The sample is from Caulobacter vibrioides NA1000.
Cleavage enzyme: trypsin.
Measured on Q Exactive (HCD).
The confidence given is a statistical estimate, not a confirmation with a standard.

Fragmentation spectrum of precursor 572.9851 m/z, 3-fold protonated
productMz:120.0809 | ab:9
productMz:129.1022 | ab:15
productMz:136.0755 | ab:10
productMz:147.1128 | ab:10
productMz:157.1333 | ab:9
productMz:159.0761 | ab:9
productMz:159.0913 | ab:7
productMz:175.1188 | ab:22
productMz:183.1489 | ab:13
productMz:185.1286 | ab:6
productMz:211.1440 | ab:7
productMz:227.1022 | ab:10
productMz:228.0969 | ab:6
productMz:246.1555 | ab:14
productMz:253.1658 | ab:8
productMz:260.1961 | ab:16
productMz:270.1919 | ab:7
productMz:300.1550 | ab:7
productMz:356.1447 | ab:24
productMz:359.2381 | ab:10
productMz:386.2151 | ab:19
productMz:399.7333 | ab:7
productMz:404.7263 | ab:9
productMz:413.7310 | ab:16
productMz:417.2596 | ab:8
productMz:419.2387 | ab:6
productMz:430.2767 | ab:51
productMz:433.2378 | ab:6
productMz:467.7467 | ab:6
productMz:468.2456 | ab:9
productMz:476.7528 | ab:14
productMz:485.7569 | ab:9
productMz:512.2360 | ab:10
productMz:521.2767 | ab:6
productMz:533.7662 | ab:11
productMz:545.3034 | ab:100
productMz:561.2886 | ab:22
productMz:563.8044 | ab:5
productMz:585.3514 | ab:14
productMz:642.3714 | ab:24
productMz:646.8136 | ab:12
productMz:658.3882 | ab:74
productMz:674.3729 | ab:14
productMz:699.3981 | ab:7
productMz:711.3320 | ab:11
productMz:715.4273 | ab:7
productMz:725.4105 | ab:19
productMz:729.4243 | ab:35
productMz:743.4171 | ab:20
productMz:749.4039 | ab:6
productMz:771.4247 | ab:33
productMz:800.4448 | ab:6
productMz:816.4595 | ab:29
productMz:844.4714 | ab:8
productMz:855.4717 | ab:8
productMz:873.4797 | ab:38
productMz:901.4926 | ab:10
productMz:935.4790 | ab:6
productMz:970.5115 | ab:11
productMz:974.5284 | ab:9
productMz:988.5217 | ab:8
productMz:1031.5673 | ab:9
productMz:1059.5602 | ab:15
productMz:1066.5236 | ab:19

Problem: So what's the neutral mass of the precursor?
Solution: With 1.00728 as the proton mass, (m/z − 1.00728) × 3 = 1715.933 Da.

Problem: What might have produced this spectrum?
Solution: LRFPAGTTGSAIDALAR
Posterior probability: 99%
Other contenders: none close

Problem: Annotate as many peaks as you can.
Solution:
ion	m/z
y1	175.1188
y2	246.1555
y3	359.2381
y4	430.2767
y5	545.3034
y6	658.3882
y7	729.4243
y8	816.4595
y9	873.4797
y10	974.5284
b2	270.1919
b3	417.2596
b5	585.3514
b6	642.3714
b7	743.4171
b8	844.4714
b9	901.4926
b10	988.5217
b11	1059.5602
y9-18	855.4717
b2-17	253.1658
b7-18	725.4105
b8-18^2	413.7310
b10-18	970.5115
b10-18^2	485.7569
b11-18^2	521.2767
a7	715.4273
a11	1031.5673
internal-AI-28	157.1333
internal-GT	159.0761
internal-AI	185.1286
internal-AID	300.1550
imm(F)	120.0809
Likely also present: KQQQVHWMPEEVPLGEDLK (4+, m/z 573.54): y1 147.1128, y2 260.1961, y5 561.2886, y6 674.3729, b6 749.4039, y7 771.4247, b7 935.4790, b8 1066.5236